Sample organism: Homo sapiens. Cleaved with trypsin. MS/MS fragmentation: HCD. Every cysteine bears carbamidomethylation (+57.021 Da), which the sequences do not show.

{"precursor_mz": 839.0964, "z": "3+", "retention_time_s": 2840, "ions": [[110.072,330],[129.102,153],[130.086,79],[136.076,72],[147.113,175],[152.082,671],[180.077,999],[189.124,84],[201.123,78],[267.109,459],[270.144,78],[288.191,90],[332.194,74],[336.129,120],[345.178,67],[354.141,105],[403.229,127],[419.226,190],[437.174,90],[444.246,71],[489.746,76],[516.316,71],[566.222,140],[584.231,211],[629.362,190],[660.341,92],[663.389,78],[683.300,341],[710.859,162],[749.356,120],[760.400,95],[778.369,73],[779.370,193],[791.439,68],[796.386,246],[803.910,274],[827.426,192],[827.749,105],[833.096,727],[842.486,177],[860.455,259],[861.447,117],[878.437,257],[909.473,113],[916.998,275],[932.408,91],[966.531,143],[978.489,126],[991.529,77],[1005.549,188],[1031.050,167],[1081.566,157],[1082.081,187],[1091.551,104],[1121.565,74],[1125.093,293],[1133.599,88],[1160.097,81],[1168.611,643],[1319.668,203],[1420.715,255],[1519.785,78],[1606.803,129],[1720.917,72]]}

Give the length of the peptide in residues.
Length: 23 residues.

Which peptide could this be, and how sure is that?
[Acetyl]-HSSTEVLLSVTGEQYGRPISGQK
Probability correct: 99%
Competing matches: none in contention

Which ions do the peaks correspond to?
imm(H) at 110.072; y_1-H2O at 129.102; y_1-NH3 at 130.086; imm(Y) at 136.076; y_1 at 147.113; a_1 at 152.082; b_1 at 180.077; int. LS at 201.123; b_2 at 267.109; y_3 at 332.194; b_3-H2O at 336.129; int. SVTG at 345.178; b_3 at 354.141; y_4 at 419.226; b_4-H2O at 437.174; b_9-H2O++ at 489.746; b_5-H2O at 566.222; b_5 at 584.231; y_6 at 629.362; y_12++ at 660.341; b_6 at 683.300; y_13++ at 710.859; y_14++ at 760.400; b_7-H2O at 778.369; b_7 at 796.386; y_15++ at 803.910; precursor-H2O+++ at 833.096; y_8 at 842.486; y_16++ at 860.455; b_8 at 909.473; y_17++ at 916.998; y_18++ at 966.531; b_9-H2O at 978.489; y_9 at 1005.549; y_19++ at 1031.050; y_21++ at 1125.093; y_10 at 1133.599; y_22-NH3++ at 1160.097; y_22++ at 1168.611; y_12 at 1319.668; y_13 at 1420.715; y_14 at 1519.785

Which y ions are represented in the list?
y1, y3, y4, y6, y8, y9, y10, y12, y13, y14, y15, y16, y17, y18, y19, y21 and y22.

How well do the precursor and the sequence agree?
Since the calculated m/z is 839.0978, the error works out to -1.6 ppm.